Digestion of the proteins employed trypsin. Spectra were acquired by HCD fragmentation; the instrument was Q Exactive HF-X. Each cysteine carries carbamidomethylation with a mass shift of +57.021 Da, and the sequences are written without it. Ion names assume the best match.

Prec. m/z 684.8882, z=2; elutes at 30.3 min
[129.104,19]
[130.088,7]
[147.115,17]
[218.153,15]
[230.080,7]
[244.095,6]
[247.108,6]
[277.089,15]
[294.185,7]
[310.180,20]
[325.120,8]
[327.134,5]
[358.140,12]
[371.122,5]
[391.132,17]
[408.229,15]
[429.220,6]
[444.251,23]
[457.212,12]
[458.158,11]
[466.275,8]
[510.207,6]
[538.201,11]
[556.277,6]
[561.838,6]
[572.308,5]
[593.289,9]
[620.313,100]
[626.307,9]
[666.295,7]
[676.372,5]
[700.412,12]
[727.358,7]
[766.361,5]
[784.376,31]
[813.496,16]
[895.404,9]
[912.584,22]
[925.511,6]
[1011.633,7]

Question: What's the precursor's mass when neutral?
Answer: 1367.762 Da, i.e. (m/z − 1.00728) × 2.

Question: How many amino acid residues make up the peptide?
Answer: It has 13 residues.

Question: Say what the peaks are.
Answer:
* 129.104 = y1-H2O
* 130.088 = y1-NH3
* 147.115 = y1
* 218.153 = y2
* 230.080 = b3
* 358.140 = b4
* 444.251 = y4
* 457.212 = b5
* 556.277 = b6
* 561.838 = y10-NH3²⁺
* 572.308 = y5
* 676.372 = precursor-NH3²⁺
* 700.412 = y6
* 813.496 = y7
* 1011.633 = y9

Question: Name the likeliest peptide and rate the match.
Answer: {"GGDQVVIKQPEAK": "firm"}

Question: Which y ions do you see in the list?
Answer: y1, y2, y4, y5, y6, y7 and y9.

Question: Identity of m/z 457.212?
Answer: The ion observed at m/z 457.212 is b5. It represents the first 5 residues (GGDQV), charge 1+.

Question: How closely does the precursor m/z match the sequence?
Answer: Theoretical m/z = 684.8777, thus error = +15.3 ppm.

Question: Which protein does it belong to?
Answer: Cyclic-di-AMP phosphodiesterase (cdnD, A0A1D2KFL5, Brochothrix thermosphacta), residues 294 to 306.